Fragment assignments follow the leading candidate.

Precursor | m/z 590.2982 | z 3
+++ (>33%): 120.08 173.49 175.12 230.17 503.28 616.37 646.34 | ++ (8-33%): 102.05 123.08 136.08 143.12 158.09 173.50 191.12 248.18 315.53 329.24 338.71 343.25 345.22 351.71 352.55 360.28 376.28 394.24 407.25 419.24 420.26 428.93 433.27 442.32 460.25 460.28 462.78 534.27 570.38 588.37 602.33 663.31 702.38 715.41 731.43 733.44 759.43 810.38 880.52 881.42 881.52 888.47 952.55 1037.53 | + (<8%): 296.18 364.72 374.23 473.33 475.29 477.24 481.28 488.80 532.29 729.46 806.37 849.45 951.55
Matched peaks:
y(1) 175.12
y(3) 419.24
y(4) 534.27
y(5) 663.31
y(6) 810.38
y(7) 881.42
b(1) 329.24
b(2) 460.28
b(4) 646.34
b(5) 759.43
b(6) 888.47
y(1)-17 158.09
a(5) 731.43
Imm-E 102.05
Imm-F 120.08
intact tag 230.17
Top candidate: [+229.1629]-VMEGLEAFEDLMR
Confidence in the match: firm
Modifications: a TMT 6/10/11-plex tag on the N-terminus
Chemical formula: C74[13C]4H126N17[15N]O24S2
Theoretical neutral mass: 1767.8738 Da
Cleavages seen: 10 of 12
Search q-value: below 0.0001
Observed mass: 1767.873 Da
Residues the ladder does not order: E3-G4, L11-M12
Probably co-isolated: [+229.1629]-VIQYFAVIAAIGDR [z=3] - b(2) 442.32, y(4) 460.25, b(3) 570.38, y(6) 602.33, y(7) 715.41, b(4) 733.44, b(5) 880.52, b(6) 951.55

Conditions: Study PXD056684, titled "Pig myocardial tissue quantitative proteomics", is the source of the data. In terms of species, the sample is from Sus scrofa domesticus. Proteolysis: trypsin. These are HCD spectra acquired on Orbitrap Fusion.